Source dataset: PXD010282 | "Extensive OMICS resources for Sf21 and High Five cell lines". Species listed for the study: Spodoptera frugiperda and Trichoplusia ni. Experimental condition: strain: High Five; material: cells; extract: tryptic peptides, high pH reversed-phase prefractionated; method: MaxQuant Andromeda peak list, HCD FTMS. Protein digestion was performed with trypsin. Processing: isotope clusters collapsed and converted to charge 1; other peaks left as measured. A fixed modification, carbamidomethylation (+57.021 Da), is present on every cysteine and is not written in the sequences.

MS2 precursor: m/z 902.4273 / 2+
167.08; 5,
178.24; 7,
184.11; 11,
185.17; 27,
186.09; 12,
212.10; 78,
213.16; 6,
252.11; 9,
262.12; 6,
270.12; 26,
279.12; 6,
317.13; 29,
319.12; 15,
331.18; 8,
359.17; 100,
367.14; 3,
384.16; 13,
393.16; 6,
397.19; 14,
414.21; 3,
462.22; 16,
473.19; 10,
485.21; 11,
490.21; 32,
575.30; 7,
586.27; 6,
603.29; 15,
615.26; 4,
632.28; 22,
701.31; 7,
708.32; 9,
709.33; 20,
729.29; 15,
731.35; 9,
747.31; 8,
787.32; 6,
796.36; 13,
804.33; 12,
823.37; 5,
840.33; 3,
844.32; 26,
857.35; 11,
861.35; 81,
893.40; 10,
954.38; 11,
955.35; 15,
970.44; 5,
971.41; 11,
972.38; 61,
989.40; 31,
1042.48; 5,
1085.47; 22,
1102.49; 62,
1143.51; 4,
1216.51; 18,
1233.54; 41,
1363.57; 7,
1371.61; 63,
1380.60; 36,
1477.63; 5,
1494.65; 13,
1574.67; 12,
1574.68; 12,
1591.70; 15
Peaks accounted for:
  184.11 PN-CO internal
  185.17 a2
  186.09 QG internal
  212.10 PN internal
  213.16 b2
  252.11 y2-H2O
  262.12 NF internal
  270.12 y2
  279.12 FM internal
  359.17 PNF internal
  367.14 y3-NH3
  384.16 y3
  393.16 NFM internal
  485.21 y4
  490.21 PNFM internal
  603.29 PNFML internal
  632.28 y5
  729.29 y6-H2O
  731.35 PNFMLQ internal
  747.31 y6
  796.36 y14²⁺
  804.33 y7
  844.32 y8-NH3
  861.35 y8
  971.41 y9-H2O
  972.38 y9-NH3
  989.40 y9
  1085.47 y10-NH3
  1102.49 y10
  1216.51 y11-NH3
  1233.54 y11
  1363.57 y12-NH3
  1380.60 y12
  1477.63 y13-NH3
  1494.65 y13
  1574.67 y14-NH3
  1591.70 y14
Possible identities:
1. VIPNFMLQGGDFTNHN | 0.99
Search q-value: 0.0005 | Precursor neutral mass: 1802.840 Da